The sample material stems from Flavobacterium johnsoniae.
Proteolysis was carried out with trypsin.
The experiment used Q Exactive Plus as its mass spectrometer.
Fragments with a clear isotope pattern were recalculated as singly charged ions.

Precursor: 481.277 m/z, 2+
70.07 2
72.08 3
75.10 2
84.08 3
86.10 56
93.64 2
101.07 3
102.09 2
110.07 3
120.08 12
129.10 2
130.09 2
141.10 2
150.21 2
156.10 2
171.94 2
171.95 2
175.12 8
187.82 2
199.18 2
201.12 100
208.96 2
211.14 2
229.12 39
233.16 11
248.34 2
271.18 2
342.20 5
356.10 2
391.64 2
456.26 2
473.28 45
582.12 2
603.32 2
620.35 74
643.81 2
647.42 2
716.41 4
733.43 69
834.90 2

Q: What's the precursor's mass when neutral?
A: 960.539 Da, where the mass equals 2 times (m/z − 1.00728).

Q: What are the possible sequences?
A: DILFGQLR
Certainty: 0.99

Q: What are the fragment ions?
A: 175.12: y(1), 473.28: y(4), 620.35: y(5), 733.43: y(6), 229.12: b(2), 342.20: b(3), 271.18: y(2)-NH3, 456.26: y(4)-NH3, 716.41: y(6)-NH3, 201.12: a(2), 86.10: imm(L/I), 101.07: imm(Q), 120.08: imm(F)

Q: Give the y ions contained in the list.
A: y1, y4, y5 and y6.